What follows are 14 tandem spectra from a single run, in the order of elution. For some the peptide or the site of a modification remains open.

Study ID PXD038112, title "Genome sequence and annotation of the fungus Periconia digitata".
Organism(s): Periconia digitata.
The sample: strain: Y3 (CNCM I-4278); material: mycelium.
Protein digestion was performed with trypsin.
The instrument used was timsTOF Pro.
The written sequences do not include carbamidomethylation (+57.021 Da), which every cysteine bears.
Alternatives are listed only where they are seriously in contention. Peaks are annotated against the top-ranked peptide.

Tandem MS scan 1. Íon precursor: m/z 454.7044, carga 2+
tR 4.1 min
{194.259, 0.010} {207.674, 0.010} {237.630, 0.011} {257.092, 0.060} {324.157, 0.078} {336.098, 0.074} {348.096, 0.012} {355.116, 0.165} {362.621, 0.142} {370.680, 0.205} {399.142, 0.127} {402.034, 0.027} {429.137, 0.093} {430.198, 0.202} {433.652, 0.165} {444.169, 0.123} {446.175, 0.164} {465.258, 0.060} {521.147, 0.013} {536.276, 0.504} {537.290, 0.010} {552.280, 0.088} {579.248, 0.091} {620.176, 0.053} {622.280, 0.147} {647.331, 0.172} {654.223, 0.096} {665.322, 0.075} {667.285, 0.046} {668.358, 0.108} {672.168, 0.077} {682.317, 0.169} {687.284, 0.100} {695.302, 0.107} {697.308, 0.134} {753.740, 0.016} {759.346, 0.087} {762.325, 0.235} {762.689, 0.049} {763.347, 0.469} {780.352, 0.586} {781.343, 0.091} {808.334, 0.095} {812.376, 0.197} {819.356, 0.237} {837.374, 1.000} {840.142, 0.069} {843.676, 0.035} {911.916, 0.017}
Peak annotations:
m/z 324.157: y6-H2O++
m/z 444.169: b5
m/z 536.276: y5
m/z 665.322: y6
m/z 780.352: y7
m/z 819.356: y8-H2O
m/z 837.374: y8
Proposed peptide: AGDEAFGNK, probability 0.85
Modifications: none
Precursor error: -10.2 ppm
Protein match: Adenosylhomocysteinase (PDIGIT_LOCUS579, A0A9W4XDB4)

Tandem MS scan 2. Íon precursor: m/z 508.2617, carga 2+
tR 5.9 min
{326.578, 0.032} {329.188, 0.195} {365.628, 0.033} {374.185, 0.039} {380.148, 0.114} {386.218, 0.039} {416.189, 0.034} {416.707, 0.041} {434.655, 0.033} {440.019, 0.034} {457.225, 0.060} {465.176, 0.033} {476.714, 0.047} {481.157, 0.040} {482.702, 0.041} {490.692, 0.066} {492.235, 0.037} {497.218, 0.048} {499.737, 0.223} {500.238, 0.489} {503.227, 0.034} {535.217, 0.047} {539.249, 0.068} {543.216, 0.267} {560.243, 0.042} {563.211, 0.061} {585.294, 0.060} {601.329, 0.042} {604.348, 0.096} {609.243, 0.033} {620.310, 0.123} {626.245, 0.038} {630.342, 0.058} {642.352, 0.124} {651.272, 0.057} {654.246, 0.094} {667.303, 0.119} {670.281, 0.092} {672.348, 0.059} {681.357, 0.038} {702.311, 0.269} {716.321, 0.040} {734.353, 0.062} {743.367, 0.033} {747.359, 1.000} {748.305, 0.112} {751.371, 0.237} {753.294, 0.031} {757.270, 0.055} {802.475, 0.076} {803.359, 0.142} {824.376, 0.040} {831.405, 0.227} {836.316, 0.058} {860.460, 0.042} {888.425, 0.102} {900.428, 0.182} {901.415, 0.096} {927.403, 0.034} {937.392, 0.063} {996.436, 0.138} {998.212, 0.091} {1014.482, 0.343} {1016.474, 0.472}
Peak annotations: nothing assigned
Proposed peptide: unassigned

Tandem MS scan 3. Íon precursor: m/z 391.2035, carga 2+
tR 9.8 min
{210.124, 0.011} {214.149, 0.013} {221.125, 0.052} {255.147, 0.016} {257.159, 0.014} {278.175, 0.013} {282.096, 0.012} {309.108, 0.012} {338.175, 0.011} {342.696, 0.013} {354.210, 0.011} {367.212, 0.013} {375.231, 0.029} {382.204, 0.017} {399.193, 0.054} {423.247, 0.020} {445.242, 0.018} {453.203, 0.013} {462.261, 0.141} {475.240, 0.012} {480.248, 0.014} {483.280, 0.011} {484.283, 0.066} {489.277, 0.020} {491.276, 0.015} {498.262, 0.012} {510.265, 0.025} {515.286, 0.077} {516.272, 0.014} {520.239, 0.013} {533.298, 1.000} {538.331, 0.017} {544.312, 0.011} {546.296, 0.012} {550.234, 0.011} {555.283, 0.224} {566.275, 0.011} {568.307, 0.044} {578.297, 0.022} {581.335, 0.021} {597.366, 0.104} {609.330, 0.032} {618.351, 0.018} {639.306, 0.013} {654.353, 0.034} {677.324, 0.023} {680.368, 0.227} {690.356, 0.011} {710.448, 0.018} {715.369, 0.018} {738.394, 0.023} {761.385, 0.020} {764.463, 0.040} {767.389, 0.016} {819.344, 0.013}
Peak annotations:
m/z 221.125: a2
m/z 257.159: y2-NH3
m/z 375.231: y3
m/z 382.204: precursor-H2O++
m/z 445.242: y4-NH3
m/z 462.261: y4
m/z 515.286: y5-H2O
m/z 516.272: y5-NH3
m/z 533.298: y5
m/z 680.368: y6
Proposed peptide: TFASTVR, probability 0.55

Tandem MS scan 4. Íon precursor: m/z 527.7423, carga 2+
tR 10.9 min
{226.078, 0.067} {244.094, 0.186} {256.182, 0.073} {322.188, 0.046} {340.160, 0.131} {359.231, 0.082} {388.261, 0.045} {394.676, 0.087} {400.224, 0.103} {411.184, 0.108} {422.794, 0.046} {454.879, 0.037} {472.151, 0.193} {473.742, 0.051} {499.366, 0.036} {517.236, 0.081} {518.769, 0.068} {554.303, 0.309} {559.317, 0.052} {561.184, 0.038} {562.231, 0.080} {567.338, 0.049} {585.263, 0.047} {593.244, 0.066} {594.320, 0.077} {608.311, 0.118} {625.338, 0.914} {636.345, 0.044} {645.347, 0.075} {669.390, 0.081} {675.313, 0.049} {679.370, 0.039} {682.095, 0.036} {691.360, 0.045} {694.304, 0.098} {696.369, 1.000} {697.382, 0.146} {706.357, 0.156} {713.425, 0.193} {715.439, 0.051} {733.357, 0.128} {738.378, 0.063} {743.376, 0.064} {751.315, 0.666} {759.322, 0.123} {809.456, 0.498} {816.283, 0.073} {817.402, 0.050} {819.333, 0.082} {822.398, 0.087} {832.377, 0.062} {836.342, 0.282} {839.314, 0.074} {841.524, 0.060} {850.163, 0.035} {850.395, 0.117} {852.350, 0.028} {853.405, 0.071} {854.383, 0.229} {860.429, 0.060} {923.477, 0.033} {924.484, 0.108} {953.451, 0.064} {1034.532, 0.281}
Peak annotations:
m/z 593.244: y5
m/z 694.304: y6
m/z 751.315: b8
m/z 832.377: y8-H2O
m/z 850.395: y8
Proposed peptide: GFVGTSDSER, probability 0.70

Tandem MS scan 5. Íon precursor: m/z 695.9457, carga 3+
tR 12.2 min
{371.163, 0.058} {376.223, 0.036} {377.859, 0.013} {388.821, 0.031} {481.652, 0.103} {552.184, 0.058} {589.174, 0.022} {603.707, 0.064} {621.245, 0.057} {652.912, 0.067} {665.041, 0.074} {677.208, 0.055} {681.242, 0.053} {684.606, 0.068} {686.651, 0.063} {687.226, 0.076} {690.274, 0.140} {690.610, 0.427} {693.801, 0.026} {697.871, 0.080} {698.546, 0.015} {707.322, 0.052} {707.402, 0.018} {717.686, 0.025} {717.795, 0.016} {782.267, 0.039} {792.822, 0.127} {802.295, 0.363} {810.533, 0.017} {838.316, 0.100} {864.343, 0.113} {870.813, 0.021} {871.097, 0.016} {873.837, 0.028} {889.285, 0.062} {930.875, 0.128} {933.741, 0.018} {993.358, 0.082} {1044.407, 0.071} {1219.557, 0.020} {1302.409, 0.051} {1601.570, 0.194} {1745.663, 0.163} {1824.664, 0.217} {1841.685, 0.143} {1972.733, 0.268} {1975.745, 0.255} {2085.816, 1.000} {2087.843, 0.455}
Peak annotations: nothing assigned
Proposed peptide: not identified

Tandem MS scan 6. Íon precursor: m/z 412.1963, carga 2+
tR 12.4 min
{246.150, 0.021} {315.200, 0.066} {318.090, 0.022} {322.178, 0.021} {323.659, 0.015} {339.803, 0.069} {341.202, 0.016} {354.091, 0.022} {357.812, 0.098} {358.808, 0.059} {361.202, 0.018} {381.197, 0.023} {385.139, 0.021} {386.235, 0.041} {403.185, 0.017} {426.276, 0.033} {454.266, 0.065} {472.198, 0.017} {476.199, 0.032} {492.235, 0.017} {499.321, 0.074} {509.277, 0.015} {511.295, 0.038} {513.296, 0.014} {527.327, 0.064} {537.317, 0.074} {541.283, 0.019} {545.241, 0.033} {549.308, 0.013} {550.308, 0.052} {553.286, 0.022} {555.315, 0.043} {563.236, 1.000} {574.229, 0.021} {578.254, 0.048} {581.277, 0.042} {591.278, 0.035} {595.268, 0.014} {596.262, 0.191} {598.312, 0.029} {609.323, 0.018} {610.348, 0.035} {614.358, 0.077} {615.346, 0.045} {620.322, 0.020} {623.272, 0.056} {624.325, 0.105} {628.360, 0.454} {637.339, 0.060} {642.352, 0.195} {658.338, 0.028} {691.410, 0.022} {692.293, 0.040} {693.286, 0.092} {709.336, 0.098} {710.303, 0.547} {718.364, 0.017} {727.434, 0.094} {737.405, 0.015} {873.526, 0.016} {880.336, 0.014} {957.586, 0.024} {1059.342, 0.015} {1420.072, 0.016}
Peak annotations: nothing assigned
Proposed peptide: not identified

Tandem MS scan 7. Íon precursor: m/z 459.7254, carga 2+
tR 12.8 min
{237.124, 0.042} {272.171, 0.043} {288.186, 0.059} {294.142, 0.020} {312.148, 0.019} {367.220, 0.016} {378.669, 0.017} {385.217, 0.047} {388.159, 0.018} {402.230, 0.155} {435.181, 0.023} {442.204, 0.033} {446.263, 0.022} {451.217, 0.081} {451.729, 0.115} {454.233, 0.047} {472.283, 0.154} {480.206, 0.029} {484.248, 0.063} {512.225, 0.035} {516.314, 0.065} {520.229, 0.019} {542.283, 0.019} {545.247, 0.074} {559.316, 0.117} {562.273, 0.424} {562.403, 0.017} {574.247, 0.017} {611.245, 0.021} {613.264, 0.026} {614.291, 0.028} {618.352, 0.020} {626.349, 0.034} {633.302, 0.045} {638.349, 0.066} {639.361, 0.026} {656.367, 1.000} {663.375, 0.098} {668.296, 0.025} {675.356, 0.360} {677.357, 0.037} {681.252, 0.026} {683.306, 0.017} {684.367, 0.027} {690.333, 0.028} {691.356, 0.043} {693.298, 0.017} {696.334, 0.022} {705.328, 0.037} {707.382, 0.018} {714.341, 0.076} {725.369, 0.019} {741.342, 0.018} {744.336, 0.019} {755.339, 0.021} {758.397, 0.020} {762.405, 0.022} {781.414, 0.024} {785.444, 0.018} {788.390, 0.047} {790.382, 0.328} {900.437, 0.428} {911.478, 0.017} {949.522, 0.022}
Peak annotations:
m/z 385.217: y3-NH3
m/z 451.217: precursor-NH3++
m/z 545.247: y4-NH3
m/z 562.273: y4
m/z 675.356: y5
m/z 744.336: b6
m/z 790.382: y6
Proposed peptide: QDLCNLR, probability 0.70

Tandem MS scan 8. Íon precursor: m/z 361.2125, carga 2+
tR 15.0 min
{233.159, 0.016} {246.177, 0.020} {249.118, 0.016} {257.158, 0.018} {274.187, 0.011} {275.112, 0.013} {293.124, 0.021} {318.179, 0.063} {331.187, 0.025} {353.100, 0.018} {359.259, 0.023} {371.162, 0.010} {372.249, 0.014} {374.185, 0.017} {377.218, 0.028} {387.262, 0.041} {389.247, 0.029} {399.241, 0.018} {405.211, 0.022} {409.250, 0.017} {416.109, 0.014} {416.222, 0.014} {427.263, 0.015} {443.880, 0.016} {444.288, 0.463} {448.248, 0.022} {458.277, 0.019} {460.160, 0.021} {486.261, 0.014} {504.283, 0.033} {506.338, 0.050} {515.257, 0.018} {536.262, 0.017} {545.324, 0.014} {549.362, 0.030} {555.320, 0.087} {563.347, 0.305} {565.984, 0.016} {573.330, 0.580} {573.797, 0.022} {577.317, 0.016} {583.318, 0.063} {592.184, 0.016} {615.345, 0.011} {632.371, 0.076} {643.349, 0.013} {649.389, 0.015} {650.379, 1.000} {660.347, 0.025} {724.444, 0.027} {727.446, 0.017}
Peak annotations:
m/z 246.177: y2
m/z 318.179: internal GFL
m/z 359.259: y3
m/z 563.347: y5
m/z 632.371: y6-H2O
m/z 650.379: y6
Proposed peptide: ASGFLVK, probability 0.65

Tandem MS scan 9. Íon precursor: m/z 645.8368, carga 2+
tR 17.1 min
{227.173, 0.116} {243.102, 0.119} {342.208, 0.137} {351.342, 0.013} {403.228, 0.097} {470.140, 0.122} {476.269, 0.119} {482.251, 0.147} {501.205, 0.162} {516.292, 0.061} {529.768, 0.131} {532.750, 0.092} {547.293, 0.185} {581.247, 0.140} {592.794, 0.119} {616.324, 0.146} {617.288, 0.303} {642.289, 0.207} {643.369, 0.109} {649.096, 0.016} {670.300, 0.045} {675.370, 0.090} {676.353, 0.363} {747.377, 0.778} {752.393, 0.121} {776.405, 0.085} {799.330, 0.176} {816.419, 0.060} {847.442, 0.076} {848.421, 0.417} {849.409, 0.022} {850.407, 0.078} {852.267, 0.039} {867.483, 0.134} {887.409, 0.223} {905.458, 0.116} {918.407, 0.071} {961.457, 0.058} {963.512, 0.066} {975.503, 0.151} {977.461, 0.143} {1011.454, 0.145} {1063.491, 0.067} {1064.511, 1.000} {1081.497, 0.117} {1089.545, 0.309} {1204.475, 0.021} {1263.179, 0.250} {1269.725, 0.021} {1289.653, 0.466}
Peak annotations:
m/z 227.173: b2
m/z 476.269: y4
m/z 532.750: y10++
m/z 547.293: y5
m/z 676.353: y6
m/z 747.377: y7
m/z 977.461: y9
m/z 1064.511: y10
Proposed peptide: ILSTEAEAVETK, probability 0.75

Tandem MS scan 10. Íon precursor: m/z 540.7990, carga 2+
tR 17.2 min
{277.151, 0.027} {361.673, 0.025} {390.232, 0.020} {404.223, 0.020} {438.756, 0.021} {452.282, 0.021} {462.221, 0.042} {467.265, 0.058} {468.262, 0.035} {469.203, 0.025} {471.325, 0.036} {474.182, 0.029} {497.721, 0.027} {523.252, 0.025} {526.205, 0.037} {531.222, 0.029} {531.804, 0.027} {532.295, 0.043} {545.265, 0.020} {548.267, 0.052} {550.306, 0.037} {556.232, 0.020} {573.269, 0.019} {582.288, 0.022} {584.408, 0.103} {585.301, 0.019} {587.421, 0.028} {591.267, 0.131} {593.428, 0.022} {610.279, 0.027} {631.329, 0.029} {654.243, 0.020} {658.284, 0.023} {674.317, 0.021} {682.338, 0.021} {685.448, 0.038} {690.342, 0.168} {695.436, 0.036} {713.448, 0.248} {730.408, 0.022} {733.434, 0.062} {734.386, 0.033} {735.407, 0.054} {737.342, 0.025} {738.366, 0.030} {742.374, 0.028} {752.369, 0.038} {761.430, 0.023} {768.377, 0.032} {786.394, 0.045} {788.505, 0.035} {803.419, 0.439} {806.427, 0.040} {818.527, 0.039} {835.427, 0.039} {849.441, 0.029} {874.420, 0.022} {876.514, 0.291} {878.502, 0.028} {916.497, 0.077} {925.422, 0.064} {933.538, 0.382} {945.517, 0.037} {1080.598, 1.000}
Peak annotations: nothing assigned
Proposed peptide: no confident match

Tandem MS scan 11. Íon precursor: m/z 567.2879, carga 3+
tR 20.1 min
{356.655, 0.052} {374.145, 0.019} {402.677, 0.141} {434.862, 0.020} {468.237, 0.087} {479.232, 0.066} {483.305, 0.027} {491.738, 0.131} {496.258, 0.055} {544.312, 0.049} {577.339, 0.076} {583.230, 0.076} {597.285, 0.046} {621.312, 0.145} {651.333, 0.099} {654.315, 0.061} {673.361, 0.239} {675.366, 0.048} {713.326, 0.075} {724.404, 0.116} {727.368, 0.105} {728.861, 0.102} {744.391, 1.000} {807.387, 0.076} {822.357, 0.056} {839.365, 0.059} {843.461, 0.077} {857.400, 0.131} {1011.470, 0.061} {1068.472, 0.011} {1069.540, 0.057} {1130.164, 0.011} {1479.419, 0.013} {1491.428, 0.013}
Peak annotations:
m/z 356.655: b6-NH3++
m/z 468.237: b4-H2O
m/z 544.312: y4
m/z 597.285: b5-H2O
m/z 673.361: y5
m/z 727.368: y6-NH3
m/z 744.391: y6
m/z 843.461: y7
m/z 857.400: b7
Proposed peptide: EKDLENQVAELQQR, probability 0.90
Modifications: none
Precursor error: -6.9 ppm
Protein match: Nucleoprotein TPR/MLP1 domain-containing protein (PDIGIT_LOCUS3805, A0A9W4U7B5)

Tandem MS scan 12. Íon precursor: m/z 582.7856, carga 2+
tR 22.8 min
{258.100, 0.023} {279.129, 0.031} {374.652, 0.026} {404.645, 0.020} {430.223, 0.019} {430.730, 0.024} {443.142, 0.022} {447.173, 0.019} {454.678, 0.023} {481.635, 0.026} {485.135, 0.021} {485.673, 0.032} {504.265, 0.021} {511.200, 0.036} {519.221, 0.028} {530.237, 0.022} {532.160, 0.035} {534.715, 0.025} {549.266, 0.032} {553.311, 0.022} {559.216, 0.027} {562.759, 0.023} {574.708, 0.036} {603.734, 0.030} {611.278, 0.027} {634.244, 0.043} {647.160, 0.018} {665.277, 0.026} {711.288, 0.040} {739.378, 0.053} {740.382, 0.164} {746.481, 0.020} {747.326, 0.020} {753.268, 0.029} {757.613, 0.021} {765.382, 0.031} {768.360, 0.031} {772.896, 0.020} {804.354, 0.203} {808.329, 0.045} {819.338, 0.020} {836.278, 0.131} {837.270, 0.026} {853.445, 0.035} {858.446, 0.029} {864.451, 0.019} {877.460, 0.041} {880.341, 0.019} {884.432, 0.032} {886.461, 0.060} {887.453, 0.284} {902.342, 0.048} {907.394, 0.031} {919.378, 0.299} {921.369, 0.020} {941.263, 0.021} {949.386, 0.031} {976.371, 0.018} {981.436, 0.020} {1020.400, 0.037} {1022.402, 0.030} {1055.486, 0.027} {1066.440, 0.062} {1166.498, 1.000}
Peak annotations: nothing assigned
Proposed peptide: no confident match

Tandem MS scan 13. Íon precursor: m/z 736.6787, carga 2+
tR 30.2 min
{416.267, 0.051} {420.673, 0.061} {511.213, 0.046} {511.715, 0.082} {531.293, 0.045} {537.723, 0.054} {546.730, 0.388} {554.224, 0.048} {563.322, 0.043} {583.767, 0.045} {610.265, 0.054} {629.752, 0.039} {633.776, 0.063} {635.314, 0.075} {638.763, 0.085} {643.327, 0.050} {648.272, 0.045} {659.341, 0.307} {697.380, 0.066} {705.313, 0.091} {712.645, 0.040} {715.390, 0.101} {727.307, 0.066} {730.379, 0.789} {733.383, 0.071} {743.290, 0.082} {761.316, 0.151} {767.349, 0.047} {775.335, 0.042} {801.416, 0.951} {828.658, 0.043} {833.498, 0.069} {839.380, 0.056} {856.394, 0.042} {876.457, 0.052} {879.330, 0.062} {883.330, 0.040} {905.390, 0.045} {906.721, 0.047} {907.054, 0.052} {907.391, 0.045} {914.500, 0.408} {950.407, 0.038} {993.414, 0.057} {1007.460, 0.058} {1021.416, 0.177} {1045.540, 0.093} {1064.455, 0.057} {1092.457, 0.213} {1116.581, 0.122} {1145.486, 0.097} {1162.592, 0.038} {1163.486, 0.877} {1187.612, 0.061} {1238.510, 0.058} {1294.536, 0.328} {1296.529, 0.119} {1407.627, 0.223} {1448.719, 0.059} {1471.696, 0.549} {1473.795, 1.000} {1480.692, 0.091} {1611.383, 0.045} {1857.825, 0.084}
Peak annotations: nothing assigned
Proposed peptide: unassigned
Part of the spectrum fits: ADRDESSPYAAMLAAQDVAAR, 3+, precursor 736.68. Ions: y7 730.379, y8 801.416, y9 914.500, b9 1021.416, y10 1045.540, b10 1092.457, y11 1116.581, y12 1187.612, b12 1294.536, b13 1407.627

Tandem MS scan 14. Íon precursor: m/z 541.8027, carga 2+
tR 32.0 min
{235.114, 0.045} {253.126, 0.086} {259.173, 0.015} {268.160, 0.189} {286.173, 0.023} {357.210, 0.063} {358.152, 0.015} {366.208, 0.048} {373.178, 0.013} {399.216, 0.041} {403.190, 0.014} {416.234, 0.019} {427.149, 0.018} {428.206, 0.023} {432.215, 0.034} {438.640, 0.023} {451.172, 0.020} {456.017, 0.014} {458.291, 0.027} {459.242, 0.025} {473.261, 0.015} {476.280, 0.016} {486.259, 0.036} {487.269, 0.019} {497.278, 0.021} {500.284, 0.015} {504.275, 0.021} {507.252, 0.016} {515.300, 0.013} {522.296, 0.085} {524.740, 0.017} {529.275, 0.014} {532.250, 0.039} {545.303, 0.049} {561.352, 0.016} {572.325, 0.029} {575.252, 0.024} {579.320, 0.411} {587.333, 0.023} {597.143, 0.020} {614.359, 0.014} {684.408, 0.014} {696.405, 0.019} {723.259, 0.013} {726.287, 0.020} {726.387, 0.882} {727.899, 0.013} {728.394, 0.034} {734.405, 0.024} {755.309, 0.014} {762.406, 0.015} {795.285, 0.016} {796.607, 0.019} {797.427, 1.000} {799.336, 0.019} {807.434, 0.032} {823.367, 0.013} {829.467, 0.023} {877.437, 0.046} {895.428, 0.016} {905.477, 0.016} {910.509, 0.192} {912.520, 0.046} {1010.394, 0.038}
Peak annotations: nothing assigned
Proposed peptide: no peptide assigned